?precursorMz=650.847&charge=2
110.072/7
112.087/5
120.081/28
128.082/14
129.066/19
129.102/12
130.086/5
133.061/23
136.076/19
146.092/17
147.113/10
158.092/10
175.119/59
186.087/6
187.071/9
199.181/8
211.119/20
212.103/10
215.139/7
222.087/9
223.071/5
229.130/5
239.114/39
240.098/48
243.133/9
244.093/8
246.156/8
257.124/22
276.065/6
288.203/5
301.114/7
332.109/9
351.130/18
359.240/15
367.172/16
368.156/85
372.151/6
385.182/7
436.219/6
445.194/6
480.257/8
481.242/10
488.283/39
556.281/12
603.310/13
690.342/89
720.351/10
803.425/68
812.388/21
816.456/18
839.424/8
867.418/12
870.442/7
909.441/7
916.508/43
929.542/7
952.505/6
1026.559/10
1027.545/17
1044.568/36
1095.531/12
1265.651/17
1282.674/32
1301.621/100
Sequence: ADNAITAEVIQR (85%); else something unlisted (15%)
Modifications: none; Molecular formula: C54H93N17O20; Calculated monoisotopic mass: 1299.6783 Da; Share of listed intensity explained: 11%; Bond coverage: 5 of 11; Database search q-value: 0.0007; Neutral mass: 1299.679 Da; Residues whose order the peaks leave open: A1-D2, T6-Q11
Fragment ions: 175.119: y1, 816.456: y7, 929.542: y8, 187.071: b2, 301.114: b3, 372.151: b4, 158.092: y1-NH3, 867.418: b9-H2O, 112.087: R-NH3 immonium

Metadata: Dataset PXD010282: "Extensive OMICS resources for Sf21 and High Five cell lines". The study's record names Spodoptera frugiperda and Trichoplusia ni. Experimental condition: strain: Sf21; material: cells; extract: tryptic peptides, high pH reversed-phase prefractionated; method: MaxQuant Andromeda peak list, HCD FTMS. The peptides come from proteins digested with trypsin. Peaks come from MaxQuant's processed lists, in which most multiply charged fragments are given as 1+.